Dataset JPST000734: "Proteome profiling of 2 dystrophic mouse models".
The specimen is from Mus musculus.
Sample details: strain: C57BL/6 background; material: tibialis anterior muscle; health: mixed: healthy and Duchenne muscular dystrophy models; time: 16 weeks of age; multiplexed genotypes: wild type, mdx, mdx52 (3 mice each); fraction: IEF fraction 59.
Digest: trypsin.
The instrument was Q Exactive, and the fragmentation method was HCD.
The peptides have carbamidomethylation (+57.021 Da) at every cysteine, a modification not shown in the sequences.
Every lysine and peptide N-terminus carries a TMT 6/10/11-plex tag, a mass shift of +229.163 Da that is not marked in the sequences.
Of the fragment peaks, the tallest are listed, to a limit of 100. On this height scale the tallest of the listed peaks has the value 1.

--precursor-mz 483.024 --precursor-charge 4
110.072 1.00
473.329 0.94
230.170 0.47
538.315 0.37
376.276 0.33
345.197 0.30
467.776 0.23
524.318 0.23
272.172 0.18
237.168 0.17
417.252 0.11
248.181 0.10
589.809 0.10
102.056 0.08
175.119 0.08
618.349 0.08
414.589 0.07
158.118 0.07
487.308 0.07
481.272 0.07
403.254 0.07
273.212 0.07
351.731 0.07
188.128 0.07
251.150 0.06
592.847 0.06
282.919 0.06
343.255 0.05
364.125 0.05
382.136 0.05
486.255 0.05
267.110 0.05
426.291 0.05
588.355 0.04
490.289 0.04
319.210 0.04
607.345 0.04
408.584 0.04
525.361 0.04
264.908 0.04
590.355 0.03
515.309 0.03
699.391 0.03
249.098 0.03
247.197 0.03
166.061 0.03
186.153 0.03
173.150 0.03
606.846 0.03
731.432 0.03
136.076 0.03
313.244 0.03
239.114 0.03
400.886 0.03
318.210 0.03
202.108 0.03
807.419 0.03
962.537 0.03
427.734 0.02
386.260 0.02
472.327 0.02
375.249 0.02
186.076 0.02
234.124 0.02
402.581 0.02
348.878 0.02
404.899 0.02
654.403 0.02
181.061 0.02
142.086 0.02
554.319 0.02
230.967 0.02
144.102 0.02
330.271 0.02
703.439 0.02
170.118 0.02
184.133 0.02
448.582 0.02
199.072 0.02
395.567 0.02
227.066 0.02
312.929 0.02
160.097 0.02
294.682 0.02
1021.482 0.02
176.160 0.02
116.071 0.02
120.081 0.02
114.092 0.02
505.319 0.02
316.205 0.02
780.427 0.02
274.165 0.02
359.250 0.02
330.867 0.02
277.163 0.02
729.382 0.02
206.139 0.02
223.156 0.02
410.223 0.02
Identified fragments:
immonium E	102.056
immonium H	110.072
int IH-CO	223.156
cleaved tag	230.170
y2^2	237.168
int HE-CO	239.114
int HE-H2O	249.098
int IH	251.150
int HE	267.110
y3^2	294.682
b1	345.197
b2^2	351.731
y1-NH3	359.250
int HED-H2O	364.125
y1	376.276
int HED	382.136
b6^3	404.899
b3^2	417.252
y5^2	427.734
y2	473.329
b8^3	486.255
b5^2	538.315
y3	588.355
b6^2	606.846
int KME	618.349
y4-H2O	699.391
int KMEI	731.432
b4	962.537
ID: N(+0.98)KMEIHEDPK
Confidence in the match: 99%
Elemental formula: C76[13C]12H144N17[15N]3O25S; Monoisotopic mass: 1928.0646 Da; Share of listed intensity explained: 60%; Backbone bonds with an ion: 9 of 9; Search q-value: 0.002; Species: Mus musculus; Observed mass: 1928.067 Da